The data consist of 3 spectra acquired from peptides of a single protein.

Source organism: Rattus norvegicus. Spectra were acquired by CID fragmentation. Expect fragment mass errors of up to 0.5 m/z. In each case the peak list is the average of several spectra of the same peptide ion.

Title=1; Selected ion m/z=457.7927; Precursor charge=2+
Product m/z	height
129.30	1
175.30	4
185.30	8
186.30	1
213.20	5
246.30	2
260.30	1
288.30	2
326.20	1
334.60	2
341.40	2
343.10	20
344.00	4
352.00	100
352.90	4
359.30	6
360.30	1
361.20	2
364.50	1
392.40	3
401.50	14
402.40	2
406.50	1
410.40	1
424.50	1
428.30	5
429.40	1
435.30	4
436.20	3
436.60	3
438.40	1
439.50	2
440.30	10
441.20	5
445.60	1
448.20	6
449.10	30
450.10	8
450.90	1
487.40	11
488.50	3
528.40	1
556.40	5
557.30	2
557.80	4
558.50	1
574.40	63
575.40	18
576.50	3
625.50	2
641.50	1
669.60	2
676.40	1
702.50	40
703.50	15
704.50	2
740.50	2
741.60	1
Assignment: LVKSQLAR
Reliability: very high
Fragment assignments: 175.30: y(1), 185.30: a(2), 213.20: b(2), 246.30: y(2), 341.40: b(3), 352.00: y(6)^2+, 359.30: y(3), 360.30: y(3) isotope, 401.50: y(7)^2+, 428.30: b(4), 429.40: b(4) isotope, 449.10: parent-H2O^2+, 487.40: y(4), 488.50: y(4) isotope, 574.40: y(5), 575.40: y(5) isotope, 702.50: y(6), 703.50: y(6) isotope, 740.50: b(7), 741.60: b(7) isotope

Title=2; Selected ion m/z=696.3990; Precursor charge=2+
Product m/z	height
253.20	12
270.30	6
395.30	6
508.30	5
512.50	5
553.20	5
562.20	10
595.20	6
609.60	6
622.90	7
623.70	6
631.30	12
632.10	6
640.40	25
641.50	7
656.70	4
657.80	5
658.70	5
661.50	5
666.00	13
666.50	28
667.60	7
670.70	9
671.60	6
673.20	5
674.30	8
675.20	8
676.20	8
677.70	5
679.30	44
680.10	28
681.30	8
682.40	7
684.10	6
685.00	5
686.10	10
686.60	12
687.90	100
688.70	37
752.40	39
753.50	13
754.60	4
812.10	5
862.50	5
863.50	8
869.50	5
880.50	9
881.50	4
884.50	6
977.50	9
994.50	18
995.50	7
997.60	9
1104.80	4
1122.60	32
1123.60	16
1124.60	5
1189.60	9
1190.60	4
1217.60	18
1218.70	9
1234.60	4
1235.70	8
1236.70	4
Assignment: IRKNQPFLGYR
Reliability: very high
Fragment assignments: 253.20: b(2)-NH3, 270.30: b(2), 395.30: y(3), 508.30: y(4), 640.40: b(5), 641.50: b(5) isotope, 752.40: y(6), 753.50: y(6) isotope, 862.50: y(7)-H2O, 863.50: y(7)-NH3, 880.50: y(7), 881.50: y(7) isotope, 884.50: b(7), 977.50: y(8)-NH3, 994.50: y(8), 995.50: y(8) isotope, 997.60: b(8), 1122.60: y(9), 1123.60: y(9) isotope, 1217.60: b(10), 1218.70: b(10) isotope

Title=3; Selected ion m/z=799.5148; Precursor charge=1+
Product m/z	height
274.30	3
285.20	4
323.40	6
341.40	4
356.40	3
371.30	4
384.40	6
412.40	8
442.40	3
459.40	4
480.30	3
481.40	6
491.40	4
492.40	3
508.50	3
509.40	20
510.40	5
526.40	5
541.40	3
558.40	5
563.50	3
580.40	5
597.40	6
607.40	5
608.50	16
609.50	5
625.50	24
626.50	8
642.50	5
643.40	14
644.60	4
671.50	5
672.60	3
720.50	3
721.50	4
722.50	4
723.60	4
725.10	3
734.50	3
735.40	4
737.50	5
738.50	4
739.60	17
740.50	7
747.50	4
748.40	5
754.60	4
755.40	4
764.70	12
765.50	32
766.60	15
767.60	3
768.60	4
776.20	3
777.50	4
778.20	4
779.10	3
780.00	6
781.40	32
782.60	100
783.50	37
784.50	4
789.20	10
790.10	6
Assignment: KLVANVR
Reliability: very high
Fragment assignments: 625.50: b(6), 626.50: b(6) isotope, 781.40: parent-H2O, 782.60: parent-NH3

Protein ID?
Long-chain fatty acid transport protein 5 (Slc27a5, Q9ES38).

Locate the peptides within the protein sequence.
IRKNQPFLGYR (499-509), KLVANVR (518-524), LVKSQLAR (643-650).

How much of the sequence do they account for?
Coverage by residue: 26 of 690 (4%).